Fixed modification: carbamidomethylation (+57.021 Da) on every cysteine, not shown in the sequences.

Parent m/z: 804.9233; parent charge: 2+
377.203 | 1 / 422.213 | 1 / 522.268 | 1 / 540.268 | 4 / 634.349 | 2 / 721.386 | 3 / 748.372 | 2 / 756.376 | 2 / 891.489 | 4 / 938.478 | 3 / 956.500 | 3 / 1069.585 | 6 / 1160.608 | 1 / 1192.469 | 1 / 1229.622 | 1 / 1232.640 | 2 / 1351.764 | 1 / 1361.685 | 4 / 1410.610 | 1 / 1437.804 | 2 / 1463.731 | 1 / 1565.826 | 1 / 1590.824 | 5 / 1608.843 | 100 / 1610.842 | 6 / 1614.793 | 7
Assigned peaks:
| m/z | ion |
|---|---|
| 377.203 | y3 |
| 540.268 | y4 |
| 756.376 | b6 |
| 422.213 | b7^2 |
| 956.500 | b8 |
| 1069.585 | b9 |
| 1232.640 | b10 |
| 1361.685 | b11 |
| 938.478 | b8-18 |
| 1608.843 | p |
Proposed peptides:
#1 RPW(+31.99)NVASLIYETK [0.80]
#2 something unlisted [0.20]

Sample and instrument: Sample organism: Homo sapiens. Peptides were generated by digestion with trypsin. Instrument of acquisition: maXis.